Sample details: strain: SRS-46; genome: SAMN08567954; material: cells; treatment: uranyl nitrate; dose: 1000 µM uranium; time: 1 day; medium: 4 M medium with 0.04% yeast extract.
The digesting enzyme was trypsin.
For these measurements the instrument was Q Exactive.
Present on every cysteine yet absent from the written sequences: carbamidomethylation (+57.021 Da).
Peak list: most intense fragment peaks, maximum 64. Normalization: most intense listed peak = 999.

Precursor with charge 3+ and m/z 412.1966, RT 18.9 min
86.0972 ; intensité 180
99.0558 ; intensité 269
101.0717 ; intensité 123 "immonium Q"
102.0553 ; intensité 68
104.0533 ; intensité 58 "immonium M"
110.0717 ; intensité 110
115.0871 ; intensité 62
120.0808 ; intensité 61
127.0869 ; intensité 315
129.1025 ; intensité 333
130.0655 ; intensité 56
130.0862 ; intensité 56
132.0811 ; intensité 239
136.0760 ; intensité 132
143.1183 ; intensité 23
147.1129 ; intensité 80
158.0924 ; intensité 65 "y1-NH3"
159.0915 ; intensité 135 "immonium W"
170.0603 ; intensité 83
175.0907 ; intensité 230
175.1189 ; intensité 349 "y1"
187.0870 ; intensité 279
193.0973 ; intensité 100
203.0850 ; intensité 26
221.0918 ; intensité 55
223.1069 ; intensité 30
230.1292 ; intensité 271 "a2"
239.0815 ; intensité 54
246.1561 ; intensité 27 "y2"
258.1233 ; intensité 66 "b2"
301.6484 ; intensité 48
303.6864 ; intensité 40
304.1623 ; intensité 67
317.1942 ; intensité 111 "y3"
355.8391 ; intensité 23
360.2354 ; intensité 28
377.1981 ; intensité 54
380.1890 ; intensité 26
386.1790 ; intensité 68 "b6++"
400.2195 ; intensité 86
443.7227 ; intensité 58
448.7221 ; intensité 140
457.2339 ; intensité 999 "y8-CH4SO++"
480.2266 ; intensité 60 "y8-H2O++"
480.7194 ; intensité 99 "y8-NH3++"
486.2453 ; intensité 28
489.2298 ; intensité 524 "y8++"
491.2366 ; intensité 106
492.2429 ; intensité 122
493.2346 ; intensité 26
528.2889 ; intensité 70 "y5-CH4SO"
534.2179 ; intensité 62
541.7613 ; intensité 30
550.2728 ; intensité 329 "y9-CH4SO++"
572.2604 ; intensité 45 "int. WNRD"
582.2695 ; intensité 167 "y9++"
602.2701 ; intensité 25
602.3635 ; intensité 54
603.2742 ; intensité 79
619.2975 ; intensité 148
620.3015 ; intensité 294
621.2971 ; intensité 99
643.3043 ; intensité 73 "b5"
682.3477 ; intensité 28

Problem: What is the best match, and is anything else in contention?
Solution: AWNRDQM(ox)AAR (prob. 99%)

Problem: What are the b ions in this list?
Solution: b2, b5 and b6.

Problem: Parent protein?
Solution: 3-oxoacid CoA-transferase, B subunit (DM43_3346, A0AA89CJH2, Burkholderia cepacia), residues 2 to 11; number of other genes with the same peptide: 12.